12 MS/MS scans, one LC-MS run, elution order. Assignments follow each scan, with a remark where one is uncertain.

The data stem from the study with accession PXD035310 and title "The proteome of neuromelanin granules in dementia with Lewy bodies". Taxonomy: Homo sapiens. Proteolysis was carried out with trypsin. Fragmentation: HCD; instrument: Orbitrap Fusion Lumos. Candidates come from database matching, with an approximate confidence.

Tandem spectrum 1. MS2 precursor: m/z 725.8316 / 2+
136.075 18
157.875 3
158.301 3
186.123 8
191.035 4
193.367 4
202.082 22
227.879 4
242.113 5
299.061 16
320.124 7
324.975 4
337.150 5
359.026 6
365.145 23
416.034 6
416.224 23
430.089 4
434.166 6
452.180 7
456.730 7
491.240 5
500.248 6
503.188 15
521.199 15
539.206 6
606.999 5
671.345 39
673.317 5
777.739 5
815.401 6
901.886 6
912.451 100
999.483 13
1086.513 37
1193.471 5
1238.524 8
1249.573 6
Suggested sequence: [Carbamidomethyl]-SGYSSPGSPGTPGSR
Assignment confidence: 0.70
Marked peaks:
136.075 18 Imm-Y
157.875 3 n/a
158.301 3 n/a
186.123 8 n/a
191.035 4 n/a
193.367 4 n/a
202.082 22 b2
227.879 4 n/a
242.113 5 int. SPG
299.061 16 n/a
320.124 7 n/a
324.975 4 n/a
337.150 5 a3
359.026 6 n/a
365.145 23 b3
416.034 6 n/a
416.224 23 y4
430.089 4 n/a
434.166 6 b4-H2O
452.180 7 b4
456.730 7 y10(2+)
491.240 5 y11-H2O(2+)
500.248 6 y11(2+)
503.188 15 n/a
521.199 15 b5-H2O
539.206 6 b5
606.999 5 n/a
671.345 39 y7
673.317 5 n/a
777.739 5 n/a
815.401 6 y9
901.886 6 n/a
912.451 100 y10
999.483 13 y11
1086.513 37 y12
1193.471 5 n/a
1238.524 8 n/a
1249.573 6 y13

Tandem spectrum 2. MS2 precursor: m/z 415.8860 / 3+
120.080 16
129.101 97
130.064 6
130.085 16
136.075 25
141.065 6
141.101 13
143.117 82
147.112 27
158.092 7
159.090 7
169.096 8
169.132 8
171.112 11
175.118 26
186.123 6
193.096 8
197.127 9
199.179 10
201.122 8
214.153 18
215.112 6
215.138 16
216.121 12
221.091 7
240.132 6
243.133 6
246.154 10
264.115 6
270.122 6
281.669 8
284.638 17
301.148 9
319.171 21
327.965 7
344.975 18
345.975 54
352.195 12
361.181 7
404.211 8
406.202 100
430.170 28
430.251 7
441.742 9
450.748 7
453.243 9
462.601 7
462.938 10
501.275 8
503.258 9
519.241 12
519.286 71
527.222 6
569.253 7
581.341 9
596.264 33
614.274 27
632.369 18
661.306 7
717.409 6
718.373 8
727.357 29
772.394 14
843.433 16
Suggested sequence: [Carbamidomethyl]-KDDPTLLSSGR
Assignment confidence: 0.55
Lower-ranked matches: K[Carbamidomethyl]DDPTLLSSGR [0.15]; KD[Carbamidomethyl]DPTLLSSGR [0.05]
Marked peaks under the best match:
120.080 16 n/a
129.101 97 n/a
130.064 6 n/a
130.085 16 n/a
136.075 25 n/a
141.065 6 n/a
141.101 13 n/a
143.117 82 n/a
147.112 27 n/a
158.092 7 y1-NH3
159.090 7 n/a
169.096 8 n/a
169.132 8 n/a
171.112 11 n/a
175.118 26 y1
186.123 6 b1
193.096 8 n/a
197.127 9 n/a
199.179 10 n/a
201.122 8 n/a
214.153 18 n/a
215.112 6 y2-NH3
215.138 16 n/a
216.121 12 n/a
221.091 7 n/a
240.132 6 n/a
243.133 6 n/a
246.154 10 n/a
264.115 6 n/a
270.122 6 n/a
281.669 8 n/a
284.638 17 n/a
301.148 9 b2
319.171 21 y3
327.965 7 n/a
344.975 18 n/a
345.975 54 n/a
352.195 12 n/a
361.181 7 n/a
404.211 8 n/a
406.202 100 y4
430.170 28 n/a
430.251 7 n/a
441.742 9 n/a
450.748 7 n/a
453.243 9 n/a
462.601 7 n/a
462.938 10 n/a
501.275 8 y5-H2O
503.258 9 n/a
519.241 12 n/a
519.286 71 y5
527.222 6 n/a
569.253 7 n/a
581.341 9 n/a
596.264 33 b5-H2O
614.274 27 b5
632.369 18 y6
661.306 7 n/a
717.409 6 n/a
718.373 8 n/a
727.357 29 b6
772.394 14 n/a
843.433 16 n/a

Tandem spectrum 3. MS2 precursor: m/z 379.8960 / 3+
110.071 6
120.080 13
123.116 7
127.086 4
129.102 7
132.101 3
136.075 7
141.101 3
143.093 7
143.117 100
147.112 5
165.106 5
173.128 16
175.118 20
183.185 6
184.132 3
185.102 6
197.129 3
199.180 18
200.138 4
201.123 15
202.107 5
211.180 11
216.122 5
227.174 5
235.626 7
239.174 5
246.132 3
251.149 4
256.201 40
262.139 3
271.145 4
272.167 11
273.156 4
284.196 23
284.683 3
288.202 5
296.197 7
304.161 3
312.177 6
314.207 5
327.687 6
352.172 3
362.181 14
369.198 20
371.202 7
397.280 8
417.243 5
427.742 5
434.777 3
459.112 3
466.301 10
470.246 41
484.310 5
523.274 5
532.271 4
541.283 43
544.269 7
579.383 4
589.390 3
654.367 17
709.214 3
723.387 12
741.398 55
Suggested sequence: [Carbamidomethyl]-ILISLATGHR
Assignment confidence: 0.70
Marked peaks:
110.071 6 Imm-H
120.080 13 n/a
123.116 7 n/a
127.086 4 n/a
129.102 7 n/a
132.101 3 n/a
136.075 7 n/a
141.101 3 n/a
143.093 7 n/a
143.117 100 a1
147.112 5 n/a
165.106 5 n/a
173.128 16 int. IS-CO
175.118 20 y1
183.185 6 n/a
184.132 3 n/a
185.102 6 y3(2+)
197.129 3 n/a
199.180 18 int. LI-CO
200.138 4 n/a
201.123 15 int. IS
202.107 5 n/a
211.180 11 n/a
216.122 5 n/a
227.174 5 int. LI
235.626 7 y4(2+)
239.174 5 n/a
246.132 3 n/a
251.149 4 n/a
256.201 40 a2
262.139 3 y5-H2O(2+)
271.145 4 y5(2+)
272.167 11 n/a
273.156 4 n/a
284.196 23 b2
284.683 3 n/a
288.202 5 n/a
296.197 7 int. LIS-H2O
304.161 3 n/a
312.177 6 y2
314.207 5 int. LIS
327.687 6 y6(2+)
352.172 3 y3-NH3
362.181 14 n/a
369.198 20 y3
371.202 7 y7(2+)
397.280 8 b3
417.243 5 n/a
427.742 5 y8(2+)
434.777 3 n/a
459.112 3 n/a
466.301 10 b4-H2O
470.246 41 y4
484.310 5 b4
523.274 5 y5-H2O
532.271 4 n/a
541.283 43 y5
544.269 7 n/a
579.383 4 b5-H2O
589.390 3 n/a
654.367 17 y6
709.214 3 n/a
723.387 12 y7-H2O
741.398 55 y7

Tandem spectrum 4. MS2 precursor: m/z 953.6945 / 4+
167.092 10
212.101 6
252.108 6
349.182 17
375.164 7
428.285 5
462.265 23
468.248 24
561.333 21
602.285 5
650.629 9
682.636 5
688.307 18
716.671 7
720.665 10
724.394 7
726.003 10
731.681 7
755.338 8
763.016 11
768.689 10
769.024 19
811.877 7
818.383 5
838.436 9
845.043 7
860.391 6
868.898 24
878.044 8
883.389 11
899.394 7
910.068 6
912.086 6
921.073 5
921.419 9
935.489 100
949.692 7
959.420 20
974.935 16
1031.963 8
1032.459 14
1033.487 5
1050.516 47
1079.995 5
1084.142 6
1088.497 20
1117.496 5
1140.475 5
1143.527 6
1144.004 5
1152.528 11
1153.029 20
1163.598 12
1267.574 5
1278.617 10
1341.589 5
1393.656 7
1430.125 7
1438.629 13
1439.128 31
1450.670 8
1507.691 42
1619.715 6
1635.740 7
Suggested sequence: HGGYK[Carboxymethyl]PSDEHKTDLNPDNLQGGDDLDPNYVLSSR
Assignment confidence: 0.15
Lower-ranked matches: HGGYKPSDEHK[Carboxymethyl]TDLNPDNLQGGDDLDPNYVLSSR [0.15]
Marked peaks under the best match:
167.092 10 a2
212.101 6 int. NP
252.108 6 b3
349.182 17 y3
375.164 7 int. PNY
428.285 5 n/a
462.265 23 y4
468.248 24 y8(2+)
561.333 21 y5
602.285 5 n/a
650.629 9 b17(3+)
682.636 5 n/a
688.307 18 n/a
716.671 7 n/a
720.665 10 n/a
724.394 7 y6
726.003 10 n/a
731.681 7 n/a
755.338 8 n/a
763.016 11 n/a
768.689 10 n/a
769.024 19 b20(3+)
811.877 7 n/a
818.383 5 y15(2+)
838.436 9 y7
845.043 7 n/a
860.391 6 b15-H2O(2+)
868.898 24 n/a
878.044 8 n/a
883.389 11 n/a
899.394 7 n/a
910.068 6 n/a
912.086 6 n/a
921.073 5 n/a
921.419 9 b25(3+)
935.489 100 y8
949.692 7 n/a
959.420 20 n/a
974.935 16 n/a
1031.963 8 n/a
1032.459 14 b18(2+)
1033.487 5 y9-NH3
1050.516 47 y9
1079.995 5 b19-H2O(2+)
1084.142 6 n/a
1088.497 20 n/a
1117.496 5 b30(3+)
1140.475 5 n/a
1143.527 6 n/a
1144.004 5 b20-H2O(2+)
1152.528 11 n/a
1153.029 20 b20(2+)
1163.598 12 y10
1267.574 5 b23(2+)
1278.617 10 y11
1341.589 5 n/a
1393.656 7 y12
1430.125 7 b26-H2O(2+)
1438.629 13 n/a
1439.128 31 b26(2+)
1450.670 8 y13
1507.691 42 y14
1619.715 6 n/a
1635.740 7 y15

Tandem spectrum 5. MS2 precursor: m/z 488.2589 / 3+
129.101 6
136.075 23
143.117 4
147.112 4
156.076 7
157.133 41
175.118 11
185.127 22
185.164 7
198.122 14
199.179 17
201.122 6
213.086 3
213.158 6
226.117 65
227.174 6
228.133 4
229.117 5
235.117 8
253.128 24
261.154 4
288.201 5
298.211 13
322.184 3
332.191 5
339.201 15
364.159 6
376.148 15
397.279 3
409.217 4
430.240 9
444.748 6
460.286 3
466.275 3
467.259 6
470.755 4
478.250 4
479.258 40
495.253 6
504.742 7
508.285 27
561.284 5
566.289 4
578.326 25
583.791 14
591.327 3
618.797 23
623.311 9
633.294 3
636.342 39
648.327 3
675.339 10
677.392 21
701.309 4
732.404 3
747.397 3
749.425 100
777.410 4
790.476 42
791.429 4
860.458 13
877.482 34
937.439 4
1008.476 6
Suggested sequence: LLDIAC[Carbamidomethyl]WIH[Carbamidomethyl]HK
Assignment confidence: 0.20
Lower-ranked matches: LLDIAC[Carbamidomethyl]WIHH[Carbamidomethyl]K [0.20]
Marked peaks under the best match:
129.101 6 y1-H2O
136.075 23 n/a
143.117 4 n/a
147.112 4 y1
156.076 7 n/a
157.133 41 n/a
175.118 11 n/a
185.127 22 n/a
185.164 7 n/a
198.122 14 n/a
199.179 17 a2
201.122 6 n/a
213.086 3 n/a
213.158 6 n/a
226.117 65 n/a
227.174 6 b2
228.133 4 n/a
229.117 5 n/a
235.117 8 n/a
253.128 24 n/a
261.154 4 n/a
288.201 5 n/a
298.211 13 n/a
322.184 3 n/a
332.191 5 n/a
339.201 15 n/a
364.159 6 n/a
376.148 15 n/a
397.279 3 n/a
409.217 4 n/a
430.240 9 n/a
444.748 6 n/a
460.286 3 n/a
466.275 3 n/a
467.259 6 n/a
470.755 4 n/a
478.250 4 y3
479.258 40 n/a
495.253 6 n/a
504.742 7 y7(2+)
508.285 27 n/a
561.284 5 y8(2+)
566.289 4 n/a
578.326 25 n/a
583.791 14 n/a
591.327 3 y4
618.797 23 y9(2+)
623.311 9 n/a
633.294 3 n/a
636.342 39 n/a
648.327 3 n/a
675.339 10 y10(2+)
677.392 21 n/a
701.309 4 n/a
732.404 3 n/a
747.397 3 n/a
749.425 100 n/a
777.410 4 y5
790.476 42 n/a
791.429 4 n/a
860.458 13 n/a
877.482 34 n/a
937.439 4 y6
1008.476 6 y7

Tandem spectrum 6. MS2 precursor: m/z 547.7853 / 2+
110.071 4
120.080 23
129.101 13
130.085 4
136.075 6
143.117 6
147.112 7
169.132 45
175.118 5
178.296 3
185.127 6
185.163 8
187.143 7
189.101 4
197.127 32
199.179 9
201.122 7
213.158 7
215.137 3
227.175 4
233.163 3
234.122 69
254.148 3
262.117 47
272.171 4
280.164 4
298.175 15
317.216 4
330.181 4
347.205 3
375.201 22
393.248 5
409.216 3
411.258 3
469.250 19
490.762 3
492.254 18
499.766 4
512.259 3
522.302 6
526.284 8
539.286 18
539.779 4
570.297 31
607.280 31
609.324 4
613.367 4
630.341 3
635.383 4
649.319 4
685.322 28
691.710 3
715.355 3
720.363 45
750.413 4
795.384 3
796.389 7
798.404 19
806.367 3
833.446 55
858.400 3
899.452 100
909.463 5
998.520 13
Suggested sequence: [Carbamidomethyl]-GFLIDGYPR
Assignment confidence: 0.80
Marked peaks:
110.071 4 n/a
120.080 23 Imm-F
129.101 13 n/a
130.085 4 n/a
136.075 6 Imm-Y
143.117 6 n/a
147.112 7 n/a
169.132 45 n/a
175.118 5 y1
178.296 3 n/a
185.127 6 n/a
185.163 8 n/a
187.143 7 n/a
189.101 4 n/a
197.127 32 n/a
199.179 9 n/a
201.122 7 n/a
213.158 7 n/a
215.137 3 n/a
227.175 4 n/a
233.163 3 n/a
234.122 69 a2
254.148 3 n/a
262.117 47 b2
272.171 4 y2
280.164 4 n/a
298.175 15 n/a
317.216 4 n/a
330.181 4 n/a
347.205 3 a3
375.201 22 b3
393.248 5 n/a
409.216 3 n/a
411.258 3 n/a
469.250 19 n/a
490.762 3 y8(2+)
492.254 18 y4
499.766 4 n/a
512.259 3 n/a
522.302 6 n/a
526.284 8 n/a
539.286 18 n/a
539.779 4 n/a
570.297 31 n/a
607.280 31 y5
609.324 4 n/a
613.367 4 n/a
630.341 3 n/a
635.383 4 n/a
649.319 4 n/a
685.322 28 n/a
691.710 3 n/a
715.355 3 n/a
720.363 45 y6
750.413 4 n/a
795.384 3 n/a
796.389 7 n/a
798.404 19 n/a
806.367 3 n/a
833.446 55 y7
858.400 3 n/a
899.452 100 n/a
909.463 5 n/a
998.520 13 n/a

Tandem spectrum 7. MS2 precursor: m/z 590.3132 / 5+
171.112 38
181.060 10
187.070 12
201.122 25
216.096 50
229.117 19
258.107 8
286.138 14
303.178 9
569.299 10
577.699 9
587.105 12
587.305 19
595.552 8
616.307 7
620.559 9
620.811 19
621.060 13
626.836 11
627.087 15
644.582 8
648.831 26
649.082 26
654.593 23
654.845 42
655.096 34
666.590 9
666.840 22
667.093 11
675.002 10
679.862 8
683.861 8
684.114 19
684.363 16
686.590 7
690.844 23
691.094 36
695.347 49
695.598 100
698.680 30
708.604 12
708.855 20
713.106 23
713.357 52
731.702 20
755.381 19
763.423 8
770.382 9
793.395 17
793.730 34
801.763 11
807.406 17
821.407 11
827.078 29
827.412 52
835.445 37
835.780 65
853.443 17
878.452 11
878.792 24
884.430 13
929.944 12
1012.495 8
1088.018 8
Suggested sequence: not identified

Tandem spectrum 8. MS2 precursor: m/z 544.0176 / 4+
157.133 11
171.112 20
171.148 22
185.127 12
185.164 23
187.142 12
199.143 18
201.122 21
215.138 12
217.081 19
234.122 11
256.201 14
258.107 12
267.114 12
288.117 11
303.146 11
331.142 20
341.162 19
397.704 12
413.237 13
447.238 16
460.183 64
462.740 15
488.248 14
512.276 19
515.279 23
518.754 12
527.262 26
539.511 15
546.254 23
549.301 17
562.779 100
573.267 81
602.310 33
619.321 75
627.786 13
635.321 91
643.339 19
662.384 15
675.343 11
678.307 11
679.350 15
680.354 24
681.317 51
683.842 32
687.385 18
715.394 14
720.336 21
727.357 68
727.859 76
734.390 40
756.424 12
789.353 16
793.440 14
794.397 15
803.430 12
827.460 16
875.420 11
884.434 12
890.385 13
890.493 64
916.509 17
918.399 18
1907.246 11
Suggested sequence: [Carbamidomethyl]-C[Carbamidomethyl]LELFSELAEDKENYKK
Assignment confidence: 0.70
Marked peaks:
157.133 11 n/a
171.112 20 n/a
171.148 22 n/a
185.127 12 n/a
185.164 23 n/a
187.142 12 n/a
199.143 18 n/a
201.122 21 n/a
215.138 12 n/a
217.081 19 n/a
234.122 11 n/a
256.201 14 n/a
258.107 12 n/a
267.114 12 n/a
288.117 11 n/a
303.146 11 a2
331.142 20 b2
341.162 19 n/a
397.704 12 n/a
413.237 13 n/a
447.238 16 n/a
460.183 64 b3
462.740 15 y7(2+)
488.248 14 n/a
512.276 19 n/a
515.279 23 n/a
518.754 12 n/a
527.262 26 y8(2+)
539.511 15 parent-H2O(4+)
546.254 23 n/a
549.301 17 n/a
562.779 100 y9(2+)
573.267 81 b4
602.310 33 n/a
619.321 75 y10(2+)
627.786 13 n/a
635.321 91 n/a
643.339 19 n/a
662.384 15 n/a
675.343 11 n/a
678.307 11 n/a
679.350 15 n/a
680.354 24 n/a
681.317 51 n/a
683.842 32 y11(2+)
687.385 18 n/a
715.394 14 n/a
720.336 21 b5
727.357 68 y12(2+)
727.859 76 y12(2+) isotope
734.390 40 n/a
756.424 12 n/a
789.353 16 b6-H2O
793.440 14 n/a
794.397 15 n/a
803.430 12 n/a
827.460 16 n/a
875.420 11 n/a
884.434 12 n/a
890.385 13 n/a
890.493 64 n/a
916.509 17 n/a
918.399 18 b7-H2O
1907.246 11 n/a

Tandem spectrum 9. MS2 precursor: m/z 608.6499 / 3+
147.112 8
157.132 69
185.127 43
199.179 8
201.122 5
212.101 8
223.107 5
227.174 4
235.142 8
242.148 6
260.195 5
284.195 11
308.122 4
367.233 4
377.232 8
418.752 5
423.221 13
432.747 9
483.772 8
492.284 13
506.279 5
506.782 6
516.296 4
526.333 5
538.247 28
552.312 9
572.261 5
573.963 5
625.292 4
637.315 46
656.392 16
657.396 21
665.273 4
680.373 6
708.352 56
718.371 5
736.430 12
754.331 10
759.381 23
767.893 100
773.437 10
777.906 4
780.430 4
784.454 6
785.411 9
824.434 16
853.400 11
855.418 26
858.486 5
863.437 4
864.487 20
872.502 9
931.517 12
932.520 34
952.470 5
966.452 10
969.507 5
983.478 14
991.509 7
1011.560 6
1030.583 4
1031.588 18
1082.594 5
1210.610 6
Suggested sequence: [Carbamidomethyl]-ALLQMVQQFAVDFEK
Assignment confidence: 0.25
Lower-ranked matches: ALLQM[Carbamidomethyl]VQQFAVDFEK [0.10]
Marked peaks under the best match:
147.112 8 y1
157.132 69 n/a
185.127 43 n/a
199.179 8 n/a
201.122 5 n/a
212.101 8 n/a
223.107 5 n/a
227.174 4 n/a
235.142 8 n/a
242.148 6 b2
260.195 5 n/a
284.195 11 n/a
308.122 4 n/a
367.233 4 n/a
377.232 8 n/a
418.752 5 n/a
423.221 13 y3
432.747 9 n/a
483.772 8 n/a
492.284 13 n/a
506.279 5 n/a
506.782 6 n/a
516.296 4 n/a
526.333 5 n/a
538.247 28 y4
552.312 9 n/a
572.261 5 n/a
573.963 5 n/a
625.292 4 n/a
637.315 46 y5
656.392 16 n/a
657.396 21 n/a
665.273 4 n/a
680.373 6 n/a
708.352 56 y6
718.371 5 n/a
736.430 12 n/a
754.331 10 n/a
759.381 23 n/a
767.893 100 n/a
773.437 10 n/a
777.906 4 n/a
780.430 4 n/a
784.454 6 n/a
785.411 9 n/a
824.434 16 b7-NH3
853.400 11 n/a
855.418 26 y7
858.486 5 n/a
863.437 4 n/a
864.487 20 n/a
872.502 9 n/a
931.517 12 n/a
932.520 34 n/a
952.470 5 n/a
966.452 10 y8-NH3
969.507 5 b8
983.478 14 y8
991.509 7 n/a
1011.560 6 n/a
1030.583 4 n/a
1031.588 18 n/a
1082.594 5 n/a
1210.610 6 y10

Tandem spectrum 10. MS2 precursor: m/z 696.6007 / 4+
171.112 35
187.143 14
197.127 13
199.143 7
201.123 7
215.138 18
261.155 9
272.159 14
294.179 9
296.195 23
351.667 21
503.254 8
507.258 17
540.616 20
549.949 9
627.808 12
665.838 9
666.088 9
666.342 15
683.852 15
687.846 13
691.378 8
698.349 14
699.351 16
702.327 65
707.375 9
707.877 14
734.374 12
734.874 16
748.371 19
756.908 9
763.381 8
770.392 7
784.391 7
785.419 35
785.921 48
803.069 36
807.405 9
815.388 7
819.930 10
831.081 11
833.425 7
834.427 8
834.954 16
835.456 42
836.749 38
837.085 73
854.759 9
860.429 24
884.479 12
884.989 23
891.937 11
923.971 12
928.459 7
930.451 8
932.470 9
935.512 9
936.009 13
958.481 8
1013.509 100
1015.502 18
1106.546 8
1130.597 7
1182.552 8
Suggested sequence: VATPVDWK[Carbamidomethyl]DGDSVMVLPTIPEEEAK
Assignment confidence: 0.10
Lower-ranked matches: VATPVDWKDGDSVM[Carbamidomethyl]VLPTIPEEEAK [0.10]; VATPVDWKD[Carbamidomethyl]GDSVMVLPTIPEEEAK [0.05]; VATPVDWKDGD[Carbamidomethyl]SVMVLPTIPEEEAK [0.05]
Marked peaks under the best match:
171.112 35 b2
187.143 14 n/a
197.127 13 n/a
199.143 7 n/a
201.123 7 y2-NH3
215.138 18 n/a
261.155 9 n/a
272.159 14 b3
294.179 9 n/a
296.195 23 n/a
351.667 21 y6(2+)
503.254 8 n/a
507.258 17 y9(2+)
540.616 20 n/a
549.949 9 n/a
627.808 12 n/a
665.838 9 n/a
666.088 9 n/a
666.342 15 n/a
683.852 15 n/a
687.846 13 n/a
691.378 8 n/a
698.349 14 n/a
699.351 16 n/a
702.327 65 y6
707.375 9 n/a
707.877 14 n/a
734.374 12 n/a
734.874 16 n/a
748.371 19 n/a
756.908 9 n/a
763.381 8 n/a
770.392 7 n/a
784.391 7 n/a
785.419 35 n/a
785.921 48 n/a
803.069 36 n/a
807.405 9 n/a
815.388 7 n/a
819.930 10 n/a
831.081 11 n/a
833.425 7 n/a
834.427 8 n/a
834.954 16 n/a
835.456 42 n/a
836.749 38 n/a
837.085 73 n/a
854.759 9 n/a
860.429 24 n/a
884.479 12 n/a
884.989 23 n/a
891.937 11 n/a
923.971 12 n/a
928.459 7 parent(3+)
930.451 8 n/a
932.470 9 n/a
935.512 9 n/a
936.009 13 n/a
958.481 8 n/a
1013.509 100 y9
1015.502 18 n/a
1106.546 8 n/a
1130.597 7 n/a
1182.552 8 n/a

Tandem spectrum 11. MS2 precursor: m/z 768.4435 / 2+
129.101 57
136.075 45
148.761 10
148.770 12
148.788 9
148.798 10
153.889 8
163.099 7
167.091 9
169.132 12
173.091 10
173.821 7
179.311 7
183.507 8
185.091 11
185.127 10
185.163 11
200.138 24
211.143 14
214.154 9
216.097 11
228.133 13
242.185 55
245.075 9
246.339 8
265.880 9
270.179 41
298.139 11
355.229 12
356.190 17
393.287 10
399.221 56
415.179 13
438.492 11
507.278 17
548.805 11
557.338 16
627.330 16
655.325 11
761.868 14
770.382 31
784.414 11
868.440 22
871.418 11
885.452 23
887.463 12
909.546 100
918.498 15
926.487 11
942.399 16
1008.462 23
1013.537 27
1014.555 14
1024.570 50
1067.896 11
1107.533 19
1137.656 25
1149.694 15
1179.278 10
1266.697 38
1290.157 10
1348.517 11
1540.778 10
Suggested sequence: [Carbamidomethyl]-VLELDPALAPVVSR
Assignment confidence: 0.30
Marked peaks:
129.101 57 a1
136.075 45 n/a
148.761 10 n/a
148.770 12 n/a
148.788 9 n/a
148.798 10 n/a
153.889 8 n/a
163.099 7 n/a
167.091 9 n/a
169.132 12 n/a
173.091 10 n/a
173.821 7 n/a
179.311 7 n/a
183.507 8 n/a
185.091 11 n/a
185.127 10 n/a
185.163 11 n/a
200.138 24 n/a
211.143 14 n/a
214.154 9 n/a
216.097 11 n/a
228.133 13 n/a
242.185 55 a2
245.075 9 n/a
246.339 8 n/a
265.880 9 n/a
270.179 41 b2
298.139 11 n/a
355.229 12 n/a
356.190 17 n/a
393.287 10 n/a
399.221 56 b3
415.179 13 n/a
438.492 11 n/a
507.278 17 n/a
548.805 11 n/a
557.338 16 y5
627.330 16 b5
655.325 11 n/a
761.868 14 n/a
770.382 31 n/a
784.414 11 n/a
868.440 22 n/a
871.418 11 n/a
885.452 23 n/a
887.463 12 n/a
909.546 100 y9
918.498 15 n/a
926.487 11 n/a
942.399 16 n/a
1008.462 23 n/a
1013.537 27 n/a
1014.555 14 n/a
1024.570 50 y10
1067.896 11 n/a
1107.533 19 n/a
1137.656 25 y11
1149.694 15 n/a
1179.278 10 n/a
1266.697 38 y12
1290.157 10 n/a
1348.517 11 n/a
1540.778 10 n/a

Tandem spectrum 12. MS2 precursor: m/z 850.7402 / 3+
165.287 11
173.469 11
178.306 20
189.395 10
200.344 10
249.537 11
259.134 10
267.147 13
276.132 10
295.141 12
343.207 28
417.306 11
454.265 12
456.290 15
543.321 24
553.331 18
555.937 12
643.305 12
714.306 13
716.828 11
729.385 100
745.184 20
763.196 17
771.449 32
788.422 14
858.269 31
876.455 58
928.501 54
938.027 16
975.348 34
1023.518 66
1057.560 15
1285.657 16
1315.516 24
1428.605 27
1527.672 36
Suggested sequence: C[Carbamidomethyl]EDC[Carbamidomethyl]Q[Ammonia-loss]SLVKPDIVFFGESLPAR
Assignment confidence: 0.70
Marked peaks:
165.287 11 n/a
173.469 11 n/a
178.306 20 n/a
189.395 10 n/a
200.344 10 n/a
249.537 11 n/a
259.134 10 n/a
267.147 13 int. FF-CO
276.132 10 n/a
295.141 12 int. FF
343.207 28 y3
417.306 11 n/a
454.265 12 int. KPDI
456.290 15 y4
543.321 24 y5
553.331 18 n/a
555.937 12 n/a
643.305 12 n/a
714.306 13 n/a
716.828 11 n/a
729.385 100 y7
745.184 20 b6-H2O
763.196 17 b6
771.449 32 n/a
788.422 14 y14(2+)
858.269 31 b7-H2O
876.455 58 y8
928.501 54 n/a
938.027 16 n/a
975.348 34 b8
1023.518 66 y9
1057.560 15 n/a
1285.657 16 n/a
1315.516 24 b11
1428.605 27 b12
1527.672 36 b13